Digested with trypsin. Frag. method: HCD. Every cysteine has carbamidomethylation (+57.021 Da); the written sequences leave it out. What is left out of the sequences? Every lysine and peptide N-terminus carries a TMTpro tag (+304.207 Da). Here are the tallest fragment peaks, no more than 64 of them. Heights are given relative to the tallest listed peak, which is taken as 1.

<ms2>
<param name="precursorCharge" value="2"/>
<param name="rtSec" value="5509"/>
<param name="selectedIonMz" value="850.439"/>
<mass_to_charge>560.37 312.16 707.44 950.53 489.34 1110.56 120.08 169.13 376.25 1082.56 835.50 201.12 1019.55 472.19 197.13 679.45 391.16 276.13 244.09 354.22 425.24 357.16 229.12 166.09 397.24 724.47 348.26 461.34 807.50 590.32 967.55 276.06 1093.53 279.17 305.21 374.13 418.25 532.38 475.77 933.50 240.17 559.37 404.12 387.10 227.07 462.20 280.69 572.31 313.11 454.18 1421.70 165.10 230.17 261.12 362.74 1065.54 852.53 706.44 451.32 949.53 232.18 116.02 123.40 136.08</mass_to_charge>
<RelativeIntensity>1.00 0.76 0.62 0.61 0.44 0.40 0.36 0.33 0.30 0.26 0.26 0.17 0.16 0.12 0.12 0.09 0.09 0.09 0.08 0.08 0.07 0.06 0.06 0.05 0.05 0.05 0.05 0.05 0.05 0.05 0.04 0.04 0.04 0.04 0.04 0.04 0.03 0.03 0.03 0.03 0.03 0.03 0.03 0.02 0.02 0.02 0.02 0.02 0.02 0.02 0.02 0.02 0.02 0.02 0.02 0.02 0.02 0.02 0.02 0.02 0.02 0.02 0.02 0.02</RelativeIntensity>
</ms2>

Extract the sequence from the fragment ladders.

A neutral mass of 1698.863 Da follows from the precursor at m/z 850.439 with charge 2+.

With water plus a proton (19.018) as the starting point, the y ladder from the C-terminus reads:
y1 166.09: +147.07 = F
y2 279.17: +113.08 = L/I
y 590.32: +311.15 = residues not identified by this step
Between the last y ion and the whole peptide (MH+): 1109.55 = residues not identified by this step

From a start of one proton (1.007), the b ions read from the N-terminal end:
b1 376.25: +375.24 = A with the terminal +304.21
b2 489.34: +113.09 = L/I
b3 560.37: +71.03 = A
b4 707.44: +147.07 = F
b5 835.50: +128.06 = Q
b6 950.53: +115.03 = D
b7 1110.56: +160.03 = C(+57.02)
b 1421.70: +311.14 = residues not identified by this step
Delta mass, final b ion to full peptide (MH+ minus water): 260.16 = a gap, perhaps F + L/I

Together the steps give ALAFQDC<311.14>LF, with each open stretch written as its mass. Read L as L or I.

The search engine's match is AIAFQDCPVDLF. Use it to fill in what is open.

PVD weighs 311.148, for the gap of 311.14.
Peptide mass: 1698.861 Da (calculated).

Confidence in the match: 99%
Labelled peaks:
Imm-F: 120.08
y1: 166.09
int. PV-CO: 169.13
int. PV: 197.13
int. DL-CO: 201.12
int. DL: 229.12
int. QD: 244.09
int. DC: 276.06
int. FQ: 276.13
y2: 279.17
intact tag: 305.21
int. PVD: 312.16
a1: 348.26
int. CPV: 357.16
b1: 376.25
int. FQD: 391.16
int. QDC: 404.12
int. PVDL: 425.24
a2: 461.34
int. AFQD: 462.20
int. DCPV: 472.19
b2: 489.34
a3: 532.38
b3: 560.37
y5-H2O: 572.31
y5: 590.32
a4: 679.45
b4: 707.44
a5: 807.50
b5: 835.50
b6-NH3: 933.50
b6: 950.53
a7: 1082.56
b7-NH3: 1093.53
b7: 1110.56
b10: 1421.70